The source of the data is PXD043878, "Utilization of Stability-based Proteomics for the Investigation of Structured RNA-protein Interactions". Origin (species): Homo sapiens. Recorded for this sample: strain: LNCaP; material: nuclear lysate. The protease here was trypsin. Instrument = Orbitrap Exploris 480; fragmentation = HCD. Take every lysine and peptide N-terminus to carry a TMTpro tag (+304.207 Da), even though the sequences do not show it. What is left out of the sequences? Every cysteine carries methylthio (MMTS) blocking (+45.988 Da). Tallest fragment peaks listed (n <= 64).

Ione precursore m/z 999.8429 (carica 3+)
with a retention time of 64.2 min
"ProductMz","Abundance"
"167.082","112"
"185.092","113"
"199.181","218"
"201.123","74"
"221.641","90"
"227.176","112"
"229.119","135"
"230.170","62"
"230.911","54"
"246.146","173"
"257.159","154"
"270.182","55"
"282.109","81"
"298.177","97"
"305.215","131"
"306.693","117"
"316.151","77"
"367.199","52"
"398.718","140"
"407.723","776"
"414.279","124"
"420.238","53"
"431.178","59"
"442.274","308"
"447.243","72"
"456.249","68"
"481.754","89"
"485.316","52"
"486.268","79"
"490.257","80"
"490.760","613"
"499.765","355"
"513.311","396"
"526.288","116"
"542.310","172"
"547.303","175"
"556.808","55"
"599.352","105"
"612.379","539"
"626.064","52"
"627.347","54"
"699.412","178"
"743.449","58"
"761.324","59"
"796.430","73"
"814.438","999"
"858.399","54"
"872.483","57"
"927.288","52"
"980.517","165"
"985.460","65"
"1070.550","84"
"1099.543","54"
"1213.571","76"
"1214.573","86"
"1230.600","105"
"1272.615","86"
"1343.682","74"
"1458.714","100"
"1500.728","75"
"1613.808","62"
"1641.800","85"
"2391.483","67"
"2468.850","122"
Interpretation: HAVSDPSILDSLDLNEDEREVLIN
Estimated confidence: 99%
Modifications: only the fixed ones
Elemental formula: C122[13C]7H210N32[15N]2O47
Theoretical neutral mass: 2996.5263 Da
Cleavages seen: 13 of 23
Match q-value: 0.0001
Taxon: Homo sapiens
Precursor neutral mass: 2996.507 Da
Order taken from the database: I8-L12, N15-D17, R19-L22, I23-N24
Fragment assignments:
167.082 internal-PS-18
185.092 internal-PS
199.181 internal-IL-28
201.123 internal-SI
221.641 b1^2+
227.176 internal-IL
229.119 y2-17
246.146 y2
257.159 b2^2+
298.177 internal-PSI
305.215 whole tag
306.693 b3^2+
316.151 internal-LDS
398.718 b5-18^2+
407.723 b5^2+
414.279 a1
431.178 internal-DSLD
442.274 b1
447.243 b6-18^2+
456.249 b6^2+
485.316 a2
490.760 b7-18^2+
499.765 b7^2+
513.311 b2
526.288 internal-PSILD
547.303 b8-18^2+
612.379 b3
699.412 b4
743.449 y6
796.430 b5-18
814.438 b5
872.483 y7
980.517 b7-18
1213.571 y10-17
1214.573 y10-17 isotope
1230.600 y10
1343.682 y11
1458.714 y12
1641.800 y14-17